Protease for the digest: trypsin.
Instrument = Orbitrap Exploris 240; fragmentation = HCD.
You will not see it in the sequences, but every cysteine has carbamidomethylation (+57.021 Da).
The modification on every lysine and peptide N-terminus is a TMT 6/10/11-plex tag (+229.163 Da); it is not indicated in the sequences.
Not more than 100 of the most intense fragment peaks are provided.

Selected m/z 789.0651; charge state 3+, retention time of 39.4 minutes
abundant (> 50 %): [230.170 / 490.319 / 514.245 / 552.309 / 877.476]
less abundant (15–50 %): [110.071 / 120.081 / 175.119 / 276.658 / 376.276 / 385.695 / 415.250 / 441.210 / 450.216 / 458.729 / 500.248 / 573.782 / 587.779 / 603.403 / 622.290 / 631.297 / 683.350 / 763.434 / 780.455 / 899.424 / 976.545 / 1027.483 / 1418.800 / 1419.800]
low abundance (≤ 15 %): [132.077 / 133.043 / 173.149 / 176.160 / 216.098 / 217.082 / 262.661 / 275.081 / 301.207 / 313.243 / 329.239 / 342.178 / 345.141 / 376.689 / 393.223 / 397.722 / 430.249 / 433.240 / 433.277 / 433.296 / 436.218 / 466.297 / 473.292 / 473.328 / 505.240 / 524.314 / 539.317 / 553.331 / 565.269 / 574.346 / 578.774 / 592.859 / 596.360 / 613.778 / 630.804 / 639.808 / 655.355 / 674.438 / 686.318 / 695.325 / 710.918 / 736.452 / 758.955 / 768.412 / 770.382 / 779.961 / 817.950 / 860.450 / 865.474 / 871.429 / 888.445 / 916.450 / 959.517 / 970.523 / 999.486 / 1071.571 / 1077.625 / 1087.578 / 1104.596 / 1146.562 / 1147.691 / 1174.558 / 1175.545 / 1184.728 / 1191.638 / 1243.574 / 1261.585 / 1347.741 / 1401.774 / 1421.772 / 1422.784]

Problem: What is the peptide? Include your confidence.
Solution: GQHMSEQFSQVNCLNK (almost certain)

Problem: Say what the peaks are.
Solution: 110.071 = H immonium, 120.081 = F immonium, 133.043 = C(cam) immonium, 216.098 = SQ internal, 217.082 = SE internal, 230.170 = whole tag, 275.081 = NC internal, 276.658 = b3++, 342.178 = b4++, 345.141 = SEQ internal, 376.276 = y1, 376.689 = b5-H2O++, 385.695 = b5++, 415.250 = b2, 441.210 = b6-H2O++, 450.216 = b6++, 473.292 = y2-NH3, 490.319 = y2, 505.240 = b7-H2O++, 514.245 = b7++, 524.314 = a3, 552.309 = b3, 578.774 = b8-H2O++, 587.779 = b8++, 603.403 = y3, 622.290 = b9-H2O++, 631.297 = b9++, 655.355 = a4, 683.350 = b4, 686.318 = b10-H2O++, 695.325 = b10++, 763.434 = y4, 770.382 = b5, 860.450 = y5-NH3, 871.429 = a6, 877.476 = y5, 899.424 = b6, 959.517 = y6-NH3, 976.545 = y6, 999.486 = a7, 1027.483 = b7, 1087.578 = y7-NH3, 1104.596 = y7, 1146.562 = a8, 1174.558 = b8, 1191.638 = y8, 1243.574 = b9-H2O, 1261.585 = b9

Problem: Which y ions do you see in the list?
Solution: y1, y2, y3, y4, y5, y6, y7 and y8.

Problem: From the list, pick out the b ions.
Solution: b2, b3, b4, b5, b6, b7, b8, b9 and b10.